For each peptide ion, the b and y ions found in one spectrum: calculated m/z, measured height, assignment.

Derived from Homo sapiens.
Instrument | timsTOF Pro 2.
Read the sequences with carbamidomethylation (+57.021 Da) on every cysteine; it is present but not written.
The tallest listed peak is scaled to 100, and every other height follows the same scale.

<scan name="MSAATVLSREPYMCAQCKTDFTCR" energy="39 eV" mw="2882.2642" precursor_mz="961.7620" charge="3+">
<mz>361.154 462.202 544.237 583.266 608.266 698.293 799.340 919.378 1046.530 1061.950 1087.466 1105.466 1151.010 1162.008 1215.525 1306.646 1355.083 1376.619 1446.592</mz>
<RelativeIntensity>26 38 29 29 29 37 29 27 13 100 27 43 12 13 12 33 30 33 12</RelativeIntensity>
<ion>"b4" "b5" "y8^2+" "y4" "y9^2+" "y5" "y6" "y14^2+" "b10" "y16^2+" "y8" "y17^2+" "b20^2+" "y18^2+" "y9" "b12" "b23^2+" "y23^2+" "y11"</ion>
</scan>

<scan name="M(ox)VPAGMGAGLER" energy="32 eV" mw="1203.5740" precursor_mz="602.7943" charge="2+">
<mz>247.111 415.201 474.267 545.304 602.326 733.366 790.388 861.425 958.477</mz>
<RelativeIntensity>13 12 12 41 55 61 56 51 100</RelativeIntensity>
<ion>"b2" "b4" "y4" "y5" "y6" "y7" "y8" "y9" "y10"</ion>
</scan>

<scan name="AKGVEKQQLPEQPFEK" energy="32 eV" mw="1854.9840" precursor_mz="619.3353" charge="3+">
<mz>257.161 276.155 356.229 371.216 423.224 437.719 485.272 520.277 558.290 648.335 686.367 717.391 741.425 828.933 874.430 982.568 987.515 1079.621</mz>
<RelativeIntensity>80 14 38 67 58 51 100 84 87 32 30 87 29 74 72 16 48 45</RelativeIntensity>
<ion>"b3" "y2" "b4" "b7^2+" "y3" "y7^2+" "b5" "y4" "y9^2+" "y5" "y11^2+" "b13^2+" "b7" "y14^2+" "y7" "b9" "y8" "b10"</ion>
</scan>

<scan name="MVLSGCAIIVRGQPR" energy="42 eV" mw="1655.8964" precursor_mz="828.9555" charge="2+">
<mz>231.116 431.232 457.252 1009.627 1385.739</mz>
<RelativeIntensity>68 59 59 71 100</RelativeIntensity>
<ion>"b2" "b4" "y4" "y9" "b13"</ion>
</scan>

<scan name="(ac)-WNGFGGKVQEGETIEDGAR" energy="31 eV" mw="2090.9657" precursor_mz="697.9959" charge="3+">
<mz>445.714 508.751 660.331 716.357 773.370 789.368 890.421</mz>
<RelativeIntensity>37 71 87 97 52 100 16</RelativeIntensity>
<ion>"y8^2+" "b9^2+" "y6" "y13^2+" "b14^2+" "b7" "y8"</ion>
</scan>

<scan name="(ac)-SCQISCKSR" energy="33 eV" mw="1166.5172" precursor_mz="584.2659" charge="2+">
<mz>262.151 390.246 418.139 550.277 637.309 750.393 878.451 993.413 1038.482</mz>
<RelativeIntensity>9 40 8 25 100 48 27 10 34</RelativeIntensity>
<ion>"y2" "y3" "b3" "y4" "y5" "y6" "y7" "b8" "y8"</ion>
</scan>

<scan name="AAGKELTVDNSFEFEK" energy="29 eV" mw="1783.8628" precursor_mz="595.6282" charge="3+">
<mz>328.198 423.224 457.241 500.259 543.775 552.266 570.325 671.372 681.830 699.335 755.365 770.441 786.367 885.468 900.410 1015.437 1086.543 1114.505 1328.637</mz>
<RelativeIntensity>78 100 22 39 51 74 64 44 53 95 25 75 24 31 13 25 11 25 11</RelativeIntensity>
<ion>"b4" "y3" "b5" "b10^2+" "b11^2+" "y4" "b6" "b7" "b13^2+" "y5" "b14^2+" "b8" "y6" "b9" "y7" "y8" "b11" "y9" "y11"</ion>
</scan>

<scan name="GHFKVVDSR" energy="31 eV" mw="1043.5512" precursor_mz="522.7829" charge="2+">
<mz>195.088 262.151 342.156 377.178 470.251 476.246 569.319 575.315 668.388 703.410 783.415 850.478</mz>
<RelativeIntensity>27 100 18 21 27 18 24 33 7 26 10 47</RelativeIntensity>
<ion>"b2" "y2" "b3" "y3" "b4" "y4" "b5" "y5" "b6" "y6" "b7" "y7"</ion>
</scan>

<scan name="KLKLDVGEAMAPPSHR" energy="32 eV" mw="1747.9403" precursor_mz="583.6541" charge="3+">
<mz>297.161 312.178 442.266 477.785 496.263 576.285 593.315 598.392 664.353 697.461 754.482 795.393 810.930 866.430 883.525 954.562 1156.639</mz>
<RelativeIntensity>37 60 50 47 11 62 92 45 84 46 34 11 43 49 26 38 100</RelativeIntensity>
<ion>"y5^2+" "y2" "b8^2+" "b9^2+" "y4" "y11^2+" "y5" "b5" "y6" "b6" "b7" "y7" "y15^2+" "y8" "b8" "b9" "b11"</ion>
</scan>

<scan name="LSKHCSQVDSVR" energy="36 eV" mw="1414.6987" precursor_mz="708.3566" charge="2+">
<mz>329.218 361.219 466.277 626.308 713.340 790.405 841.398 950.436 1087.495 1215.590</mz>
<RelativeIntensity>96 74 32 38 36 31 60 14 50 100</RelativeIntensity>
<ion>"b3" "y3" "b4" "b5" "b6" "y7" "b7" "y8" "y9" "y10"</ion>
</scan>

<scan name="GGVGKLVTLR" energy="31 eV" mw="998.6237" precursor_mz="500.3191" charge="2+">
<mz>288.203 389.251 488.319 601.403 729.498 786.520 885.588</mz>
<RelativeIntensity>38 26 35 100 27 58 56</RelativeIntensity>
<ion>"y2" "y3" "y4" "y5" "y6" "y7" "y8"</ion>
</scan>

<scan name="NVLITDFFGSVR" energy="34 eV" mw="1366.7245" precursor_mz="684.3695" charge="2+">
<mz>214.119 274.187 327.203 361.219 418.241 440.287 541.334 565.309 656.361 712.378 827.405 928.452 1007.520 1041.536 1154.620</mz>
<RelativeIntensity>35 10 99 27 48 46 11 54 10 100 22 82 23 67 45</RelativeIntensity>
<ion>"b2" "y2" "b3" "y3" "y4" "b4" "b5" "y5" "b6" "y6" "y7" "y8" "b9" "y9" "y10"</ion>
</scan>

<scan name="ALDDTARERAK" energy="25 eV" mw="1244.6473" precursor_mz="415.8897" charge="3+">
<mz>416.243 473.757 503.294 531.270 587.812</mz>
<RelativeIntensity>100 43 29 84 43</RelativeIntensity>
<ion>"y7^2+" "y8^2+" "y4" "y9^2+" "y10^2+"</ion>
</scan>

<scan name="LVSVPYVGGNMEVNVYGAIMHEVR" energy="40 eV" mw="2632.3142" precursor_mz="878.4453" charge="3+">
<mz>213.160 274.187 300.192 399.260 403.230 456.740 538.271 540.289 587.805 644.827 671.329 694.361 758.445 784.413 909.935 912.472 938.446 987.980 1069.511 1075.535 1118.038 1167.572 1211.088 1260.622 1288.647 1387.715 1516.758</mz>
<RelativeIntensity>54 31 100 12 33 21 75 53 26 10 39 27 42 24 46 10 23 10 40 68 66 78 65 60 26 10 36</RelativeIntensity>
<ion>"b2" "y2" "b3" "b4" "y3" "y8^2+" "y9^2+" "y4" "y10^2+" "y11^2+" "y5" "y12^2+" "b7" "y6" "y16^2+" "y8" "y17^2+" "y18^2+" "y19^2+" "y9" "y20^2+" "y21^2+" "y22^2+" "y23^2+" "y11" "y12" "y13"</ion>
</scan>